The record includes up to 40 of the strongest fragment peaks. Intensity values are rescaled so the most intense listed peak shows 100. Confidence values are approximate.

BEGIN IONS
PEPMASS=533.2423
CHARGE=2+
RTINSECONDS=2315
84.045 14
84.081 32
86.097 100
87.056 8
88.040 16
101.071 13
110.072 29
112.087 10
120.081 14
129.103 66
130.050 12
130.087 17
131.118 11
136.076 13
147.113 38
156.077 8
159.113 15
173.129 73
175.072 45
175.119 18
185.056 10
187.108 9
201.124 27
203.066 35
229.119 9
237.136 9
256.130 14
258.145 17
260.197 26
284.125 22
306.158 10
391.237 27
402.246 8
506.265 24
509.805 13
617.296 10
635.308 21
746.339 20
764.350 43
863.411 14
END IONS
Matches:
  DSVEEN[Deamidated]MLK	99%
Calculated monoisotopic mass: 1064.4696 Da
Matched intensity: 70%
Bond coverage: 7 of 8
Species: Homo sapiens
Precursor neutral mass: 1064.470 Da
Interpreted peaks: E-H2O immonium 84.045, K-NH3 immonium 84.081, L/I immonium 86.097, a(1) 88.040, y(1)-H2O 129.103, y(1)-NH3 130.087, y(1) 147.113, int SV-CO 159.113, a(2) 175.072, b(2)-H2O 185.056, int SV 187.108, int VE-CO 201.124, b(2) 203.066, int VE 229.119, y(2) 260.197, b(3)-H2O 284.125, y(3) 391.237, y(4) 506.265, y(5)-H2O 617.296, y(5) 635.308, y(6)-H2O 746.339, y(6) 764.350, y(7) 863.411

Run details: Species of origin: Homo sapiens. Experimental condition: treatment: SP1 motif DNA; method: label-free. The protein sample was treated with trypsin for digestion. Fragmentation | HCD.